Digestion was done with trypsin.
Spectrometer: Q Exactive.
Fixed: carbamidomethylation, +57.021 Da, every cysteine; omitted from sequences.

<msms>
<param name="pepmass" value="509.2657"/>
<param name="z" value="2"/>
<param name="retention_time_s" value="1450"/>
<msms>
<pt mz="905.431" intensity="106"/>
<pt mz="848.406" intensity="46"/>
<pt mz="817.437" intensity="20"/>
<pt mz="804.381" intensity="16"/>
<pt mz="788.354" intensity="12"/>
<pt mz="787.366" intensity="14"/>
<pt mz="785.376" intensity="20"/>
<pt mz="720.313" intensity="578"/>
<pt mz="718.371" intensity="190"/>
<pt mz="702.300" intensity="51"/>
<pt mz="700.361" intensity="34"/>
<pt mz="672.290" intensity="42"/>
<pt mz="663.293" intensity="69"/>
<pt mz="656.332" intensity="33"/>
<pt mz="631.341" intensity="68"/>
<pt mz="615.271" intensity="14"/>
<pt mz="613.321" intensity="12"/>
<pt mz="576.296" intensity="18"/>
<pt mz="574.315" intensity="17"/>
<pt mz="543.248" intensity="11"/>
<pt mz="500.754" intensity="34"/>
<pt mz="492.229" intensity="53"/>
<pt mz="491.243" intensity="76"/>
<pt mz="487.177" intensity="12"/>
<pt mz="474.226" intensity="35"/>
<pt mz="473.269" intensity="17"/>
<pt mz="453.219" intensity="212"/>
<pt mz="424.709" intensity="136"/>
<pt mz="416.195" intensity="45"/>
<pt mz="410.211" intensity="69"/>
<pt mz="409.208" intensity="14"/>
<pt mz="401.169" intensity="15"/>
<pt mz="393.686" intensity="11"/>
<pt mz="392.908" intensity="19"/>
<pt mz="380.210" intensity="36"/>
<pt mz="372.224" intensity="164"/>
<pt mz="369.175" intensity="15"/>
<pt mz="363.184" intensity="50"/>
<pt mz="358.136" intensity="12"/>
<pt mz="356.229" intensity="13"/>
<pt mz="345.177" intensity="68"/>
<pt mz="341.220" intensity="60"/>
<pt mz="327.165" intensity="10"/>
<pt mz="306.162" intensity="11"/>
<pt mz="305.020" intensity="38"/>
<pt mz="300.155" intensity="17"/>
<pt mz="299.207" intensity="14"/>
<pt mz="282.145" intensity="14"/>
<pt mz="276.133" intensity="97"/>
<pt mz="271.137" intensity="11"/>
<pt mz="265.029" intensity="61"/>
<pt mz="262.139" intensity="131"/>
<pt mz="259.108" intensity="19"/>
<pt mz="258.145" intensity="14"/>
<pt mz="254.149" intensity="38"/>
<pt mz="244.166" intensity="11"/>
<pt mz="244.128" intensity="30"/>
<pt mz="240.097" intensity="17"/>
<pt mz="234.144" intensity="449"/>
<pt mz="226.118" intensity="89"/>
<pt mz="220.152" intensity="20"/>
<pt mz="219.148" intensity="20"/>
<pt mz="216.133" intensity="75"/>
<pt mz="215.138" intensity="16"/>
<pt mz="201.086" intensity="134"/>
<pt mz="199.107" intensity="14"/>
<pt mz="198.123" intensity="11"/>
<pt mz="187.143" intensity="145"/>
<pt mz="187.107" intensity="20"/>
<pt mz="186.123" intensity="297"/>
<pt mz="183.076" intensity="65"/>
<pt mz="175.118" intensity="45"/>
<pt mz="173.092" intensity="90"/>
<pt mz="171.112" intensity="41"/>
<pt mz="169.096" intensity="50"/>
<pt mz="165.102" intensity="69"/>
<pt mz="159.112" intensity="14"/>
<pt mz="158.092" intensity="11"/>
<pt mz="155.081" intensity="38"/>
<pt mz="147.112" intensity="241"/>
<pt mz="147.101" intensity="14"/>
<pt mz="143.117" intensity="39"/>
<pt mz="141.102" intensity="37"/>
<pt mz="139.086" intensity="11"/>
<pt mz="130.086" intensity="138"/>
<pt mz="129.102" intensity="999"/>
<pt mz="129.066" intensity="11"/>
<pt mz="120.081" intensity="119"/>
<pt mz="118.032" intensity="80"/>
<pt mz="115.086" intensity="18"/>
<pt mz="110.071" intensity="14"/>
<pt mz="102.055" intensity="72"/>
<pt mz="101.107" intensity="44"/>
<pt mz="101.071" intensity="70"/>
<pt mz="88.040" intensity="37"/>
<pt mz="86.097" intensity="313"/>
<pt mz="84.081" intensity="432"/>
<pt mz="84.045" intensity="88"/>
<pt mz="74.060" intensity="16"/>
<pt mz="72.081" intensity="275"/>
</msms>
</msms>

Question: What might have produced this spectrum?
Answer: EAVSGTTPQK
Posterior probability: 99%

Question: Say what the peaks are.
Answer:
imm. V: 72.081
imm. T: 74.060
imm. E-H2O: 84.045
imm. K-NH3: 84.081
imm. Q: 101.071
imm. K: 101.107
a1: 102.055
y1-H2O: 129.102
y1-NH3: 130.086
y1: 147.112
a2: 173.092
b2-H2O: 183.076
b2: 201.086
VSG-H2O internal: 226.118
VSG internal: 244.128
y2-NH3: 258.145
b3-H2O: 282.145
b3: 300.155
TPQ internal: 327.165
VSGT internal: 345.177
b4-H2O: 369.175
y3: 372.224
y4: 473.269
parent-NH3^2+: 500.754
y5: 574.315
y6-H2O: 613.321
y6: 631.341
y7-H2O: 700.361
y7: 718.371
y8: 817.437

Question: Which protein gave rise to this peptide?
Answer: Treacle ribosome biosis factor 1 (TCOF1, A0A5F8AIZ1, Macaca mulatta), residues 1467 to 1476 (other genes whose proteins hold it: 1).

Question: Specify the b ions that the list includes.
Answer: b2 and b3.

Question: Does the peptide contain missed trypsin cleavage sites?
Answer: Missed sites: 0.

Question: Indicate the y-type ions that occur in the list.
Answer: y1, y3, y4, y5, y6, y7 and y8.